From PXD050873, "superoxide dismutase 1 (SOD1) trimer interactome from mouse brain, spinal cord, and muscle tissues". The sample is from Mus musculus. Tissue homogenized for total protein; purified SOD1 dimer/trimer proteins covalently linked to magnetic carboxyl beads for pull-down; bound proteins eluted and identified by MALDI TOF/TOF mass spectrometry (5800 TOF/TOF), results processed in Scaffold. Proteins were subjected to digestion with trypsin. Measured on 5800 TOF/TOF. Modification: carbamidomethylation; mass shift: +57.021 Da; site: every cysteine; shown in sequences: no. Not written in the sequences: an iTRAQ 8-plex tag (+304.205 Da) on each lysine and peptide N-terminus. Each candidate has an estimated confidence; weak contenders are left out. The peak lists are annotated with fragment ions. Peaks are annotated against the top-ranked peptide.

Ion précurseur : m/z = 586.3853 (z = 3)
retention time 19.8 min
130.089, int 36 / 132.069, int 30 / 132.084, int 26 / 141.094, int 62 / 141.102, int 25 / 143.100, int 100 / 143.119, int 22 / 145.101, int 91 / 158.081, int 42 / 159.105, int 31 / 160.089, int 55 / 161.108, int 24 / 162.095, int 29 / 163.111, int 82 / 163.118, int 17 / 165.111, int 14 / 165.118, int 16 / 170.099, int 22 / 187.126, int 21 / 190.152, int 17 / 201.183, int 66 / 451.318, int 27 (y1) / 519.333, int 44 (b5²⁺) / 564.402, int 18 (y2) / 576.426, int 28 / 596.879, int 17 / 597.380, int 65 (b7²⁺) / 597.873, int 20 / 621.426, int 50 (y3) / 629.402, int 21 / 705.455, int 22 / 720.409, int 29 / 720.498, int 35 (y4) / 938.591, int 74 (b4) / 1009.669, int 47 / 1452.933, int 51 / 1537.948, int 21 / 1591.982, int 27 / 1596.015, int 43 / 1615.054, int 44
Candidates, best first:
1. SKGGVVGIK, 0.99
PTMs: only the fixed ones | Theoretical neutral mass: 1756.1339 Da | Mass error: +0.1 ppm | Cleavages seen: 5 of 8 | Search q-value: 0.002